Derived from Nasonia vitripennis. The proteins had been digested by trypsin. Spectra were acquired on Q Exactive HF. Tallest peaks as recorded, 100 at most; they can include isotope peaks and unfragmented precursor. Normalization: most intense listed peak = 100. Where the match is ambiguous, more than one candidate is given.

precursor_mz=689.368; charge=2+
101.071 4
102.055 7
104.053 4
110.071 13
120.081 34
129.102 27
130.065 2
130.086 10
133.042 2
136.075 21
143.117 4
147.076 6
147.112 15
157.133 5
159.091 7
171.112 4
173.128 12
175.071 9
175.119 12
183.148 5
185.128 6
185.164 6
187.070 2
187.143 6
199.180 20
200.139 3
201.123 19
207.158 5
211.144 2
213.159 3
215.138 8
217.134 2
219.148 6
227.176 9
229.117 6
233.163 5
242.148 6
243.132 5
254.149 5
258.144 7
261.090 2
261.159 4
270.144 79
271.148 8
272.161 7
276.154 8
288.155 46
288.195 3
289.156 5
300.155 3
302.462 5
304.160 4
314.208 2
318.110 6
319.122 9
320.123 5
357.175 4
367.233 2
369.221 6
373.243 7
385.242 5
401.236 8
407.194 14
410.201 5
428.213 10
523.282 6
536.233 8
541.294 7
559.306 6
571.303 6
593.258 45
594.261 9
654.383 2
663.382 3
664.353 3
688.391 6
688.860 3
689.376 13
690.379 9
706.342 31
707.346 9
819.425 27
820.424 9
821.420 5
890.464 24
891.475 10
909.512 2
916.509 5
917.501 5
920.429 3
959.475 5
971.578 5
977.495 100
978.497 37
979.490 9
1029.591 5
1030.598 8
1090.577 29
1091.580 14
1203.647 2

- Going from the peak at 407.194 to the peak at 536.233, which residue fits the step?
  Measured gap 129.039 versus residue mass 129.043: a match to glutamate (E).

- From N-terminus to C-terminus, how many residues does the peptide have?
  Length: 13 residues.

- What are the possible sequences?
    SSLISALLGEMEK | almost certain, 99%

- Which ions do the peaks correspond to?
  y9 (977.495), b3-H2O (270.144), b3 (288.155), y5 (593.258), y9 iso1 (978.497), y6 (706.342), y10 (1090.577), y1-H2O (129.102), y7 (819.425), y8 (890.464), LI-CO internal (199.180), SL internal (201.123), y1 (147.112), y3 (407.194), y10 iso1 (1091.580), SL-CO internal (173.128), y1-NH3 (130.086), y7 iso1 (820.424), b2 (175.071), LI internal (227.176), y5 iso1 (594.261), y6 iso1 (707.346), y4 (536.233), b3-H2O iso1 (271.148), y2 (276.154), b4 (401.236), ISA internal (272.161), y2-H2O (258.144), immonium E (102.055), b6-H2O (541.294), a4 (373.243), b6 (559.306), AL internal (185.128), GEM internal (318.110), a2 (147.076), LISA internal (385.242), y9-H2O (959.475), b3 iso1 (289.156), AL-CO internal (157.133), y7 iso2 (821.420), ISA-H2O internal (254.149), LG-CO internal (143.117), LG internal (171.112), immonium M (104.053), LGE internal (300.155), EM internal (261.090), GE internal (187.070), b7-H2O (654.383), SLI internal (314.208)

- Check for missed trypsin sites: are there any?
  None were missed.

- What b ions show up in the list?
  b2, b3, b4 and b6.

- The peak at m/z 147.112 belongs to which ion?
  What appears at m/z 147.112 is y1, namely the last residue (K), charge 1+.

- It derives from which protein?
  ABC-type glutathione-S-conjugate transporter (A0A7M7M264), residues 674 to 686; number of other genes with the same peptide: 10.